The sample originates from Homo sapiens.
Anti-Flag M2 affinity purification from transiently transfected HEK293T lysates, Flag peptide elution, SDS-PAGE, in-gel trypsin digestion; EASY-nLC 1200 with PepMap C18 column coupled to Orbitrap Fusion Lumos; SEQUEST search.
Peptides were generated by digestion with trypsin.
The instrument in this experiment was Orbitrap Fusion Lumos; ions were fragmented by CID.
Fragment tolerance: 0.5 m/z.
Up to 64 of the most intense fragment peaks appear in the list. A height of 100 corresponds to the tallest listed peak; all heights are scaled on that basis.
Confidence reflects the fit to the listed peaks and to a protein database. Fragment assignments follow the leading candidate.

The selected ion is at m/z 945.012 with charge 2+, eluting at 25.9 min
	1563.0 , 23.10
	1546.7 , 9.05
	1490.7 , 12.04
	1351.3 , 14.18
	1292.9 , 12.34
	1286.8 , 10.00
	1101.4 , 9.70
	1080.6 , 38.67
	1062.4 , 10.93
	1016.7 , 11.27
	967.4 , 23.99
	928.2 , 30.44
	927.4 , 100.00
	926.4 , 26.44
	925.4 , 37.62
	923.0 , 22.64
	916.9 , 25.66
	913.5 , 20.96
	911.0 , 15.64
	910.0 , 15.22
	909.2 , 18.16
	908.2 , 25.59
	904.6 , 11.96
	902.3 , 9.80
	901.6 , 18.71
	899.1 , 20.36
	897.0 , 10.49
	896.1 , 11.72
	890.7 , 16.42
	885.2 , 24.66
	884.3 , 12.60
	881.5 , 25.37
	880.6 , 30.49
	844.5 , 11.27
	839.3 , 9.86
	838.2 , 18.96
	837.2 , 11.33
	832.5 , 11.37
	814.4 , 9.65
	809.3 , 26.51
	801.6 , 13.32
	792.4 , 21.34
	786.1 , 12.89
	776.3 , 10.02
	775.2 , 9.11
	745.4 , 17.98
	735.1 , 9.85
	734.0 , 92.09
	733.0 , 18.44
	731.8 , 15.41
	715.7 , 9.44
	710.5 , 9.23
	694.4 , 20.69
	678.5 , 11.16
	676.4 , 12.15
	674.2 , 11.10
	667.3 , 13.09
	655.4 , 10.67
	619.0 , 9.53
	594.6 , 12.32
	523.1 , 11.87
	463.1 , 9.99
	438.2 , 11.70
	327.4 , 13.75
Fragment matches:
327.4,b3
694.4,y6
710.5,b7
792.4,b8-17 or y7-17
809.3,y7
896.1,y8
904.6,b9-18
967.4,y9
1062.4,y10-18 or b11-18
1080.6,y10 or b11
1292.9,y12
1490.7,b15-18
1563.0,y15
Plausible peptides:
* NVIVNGLVLASDGQKM[Oxidation]SK [99%]
Formula: C80H141N23O27S | Cleavages seen: 7 of 17 | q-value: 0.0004 | Protein: Isoleucine--tRNA ligase, cytoplasmic (IARS1, P41252) | Species: Homo sapiens | Measured neutral mass: 1888.009 Da | Stretches of unproven order: N1-I3, V4-G6, V8-L9, G13-K18